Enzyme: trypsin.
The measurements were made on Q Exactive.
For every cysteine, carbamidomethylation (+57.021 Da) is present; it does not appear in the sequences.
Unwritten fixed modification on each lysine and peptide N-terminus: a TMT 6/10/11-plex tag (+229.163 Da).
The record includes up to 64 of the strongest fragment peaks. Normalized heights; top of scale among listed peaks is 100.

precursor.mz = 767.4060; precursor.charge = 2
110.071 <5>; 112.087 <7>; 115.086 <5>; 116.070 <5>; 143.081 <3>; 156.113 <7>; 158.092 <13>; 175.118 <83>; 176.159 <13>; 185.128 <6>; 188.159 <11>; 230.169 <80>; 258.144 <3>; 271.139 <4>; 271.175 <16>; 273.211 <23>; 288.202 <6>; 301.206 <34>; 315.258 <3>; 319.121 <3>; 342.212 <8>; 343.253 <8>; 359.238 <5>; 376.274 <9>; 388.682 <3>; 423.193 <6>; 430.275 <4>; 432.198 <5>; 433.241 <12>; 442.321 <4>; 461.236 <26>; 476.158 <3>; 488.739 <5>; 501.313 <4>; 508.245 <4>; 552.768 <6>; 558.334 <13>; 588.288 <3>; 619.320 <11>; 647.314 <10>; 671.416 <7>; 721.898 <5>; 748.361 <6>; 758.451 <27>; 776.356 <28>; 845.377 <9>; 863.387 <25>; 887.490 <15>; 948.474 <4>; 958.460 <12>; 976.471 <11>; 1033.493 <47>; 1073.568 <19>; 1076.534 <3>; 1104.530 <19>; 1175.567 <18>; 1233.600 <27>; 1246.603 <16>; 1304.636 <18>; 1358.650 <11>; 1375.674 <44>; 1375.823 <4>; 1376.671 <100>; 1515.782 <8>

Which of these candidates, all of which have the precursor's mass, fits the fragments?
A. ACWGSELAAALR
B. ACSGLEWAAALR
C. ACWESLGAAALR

Option C. Number of matched b and y ions: 15 for A, 13 for B and 21 for C.

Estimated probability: 99%
Assignments: imm(R-NH3) = 112.09, AA-CO internal = 115.09, AA internal = 143.08, y1-NH3 = 158.09, y1 = 175.12, AL internal = 185.13, tag ion = 230.17, SLG internal = 258.14, GAAA internal = 271.14, y2-NH3 = 271.18, a1 = 273.21, y2 = 288.20, b1 = 301.21, y3-NH3 = 342.21, y3 = 359.24, y4 = 430.28, a2 = 433.24, b2 = 461.24, CWE internal = 476.16, y5 = 501.31, y6 = 558.33, a3 = 619.32, b3 = 647.31, y7 = 671.42, a4 = 748.36, y8 = 758.45, b4 = 776.36, b5-H2O = 845.38, b5 = 863.39, y9 = 887.49, a6 = 948.47, b6-H2O = 958.46, b6 = 976.47, b7 = 1033.49, y10 = 1073.57, a8 = 1076.53, b8 = 1104.53, b9 = 1175.57, y11 = 1233.60, b10 = 1246.60